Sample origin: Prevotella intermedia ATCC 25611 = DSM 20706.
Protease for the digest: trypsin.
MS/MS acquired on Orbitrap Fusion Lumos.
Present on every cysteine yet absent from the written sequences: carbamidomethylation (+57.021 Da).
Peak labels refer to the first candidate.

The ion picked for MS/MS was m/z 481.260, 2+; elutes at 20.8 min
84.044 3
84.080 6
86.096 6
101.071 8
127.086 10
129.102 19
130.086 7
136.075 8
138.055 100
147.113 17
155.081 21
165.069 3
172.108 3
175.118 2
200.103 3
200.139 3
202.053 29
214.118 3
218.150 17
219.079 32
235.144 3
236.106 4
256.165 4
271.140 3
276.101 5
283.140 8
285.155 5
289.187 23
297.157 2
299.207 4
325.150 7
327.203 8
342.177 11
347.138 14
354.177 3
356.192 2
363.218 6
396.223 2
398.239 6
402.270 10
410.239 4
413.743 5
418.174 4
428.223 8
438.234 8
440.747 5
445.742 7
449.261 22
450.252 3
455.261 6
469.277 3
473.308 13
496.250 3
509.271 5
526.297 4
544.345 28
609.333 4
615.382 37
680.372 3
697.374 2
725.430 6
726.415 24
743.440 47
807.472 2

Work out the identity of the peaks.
[(147.113, "y1 +K"), (218.150, "y2 +A"), (289.187, "y3 +A"), (402.270, "y4 +I"), (473.308, "y5 +A"), (544.345, "y6 +A"), (615.382, "y7 +A"), (743.440, "y8 +Q"), (445.742, "y9 2+ +M(ox)"), (219.079, "b2 +AM(ox)"), (347.138, "b3 +Q"), (418.174, "b4 +A"), (129.102, "y1-H2O"), (130.086, "y1-NH3"), (200.139, "y2-H2O"), (726.415, "y8-NH3"), (413.743, "y9-CH4SO 2+"), (155.081, "b2-CH4SO"), (283.140, "b3-CH4SO"), (354.177, "b4-CH4SO"), (496.250, "b6-CH4SO"), (609.333, "b7-CH4SO"), (680.372, "b8-CH4SO"), (449.261, "precursor-CH4SO 2+"), (172.108, "int(QA-CO)"), (200.103, "int(QA)"), (214.118, "int(AAA)"), (256.165, "int(AAI)"), (271.140, "int(QAA)"), (276.101, "int(M(ox)Q)"), (327.203, "int(AAAI)"), (342.177, "int(QAAA)"), (84.044, "imm(Q-NH3)"), (84.080, "imm(K-NH3)"), (86.096, "imm(L/I)"), (101.071, "imm(Q)")]

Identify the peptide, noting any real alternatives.
AM(ox)QAAAIAAK
How sure: 0.99
Next best: none in contention

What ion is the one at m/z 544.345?
Assignment for m/z 544.345: y6, i.e. the last 6 residues (AAIAAK), charge 1+.

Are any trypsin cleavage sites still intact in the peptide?
Zero missed sites.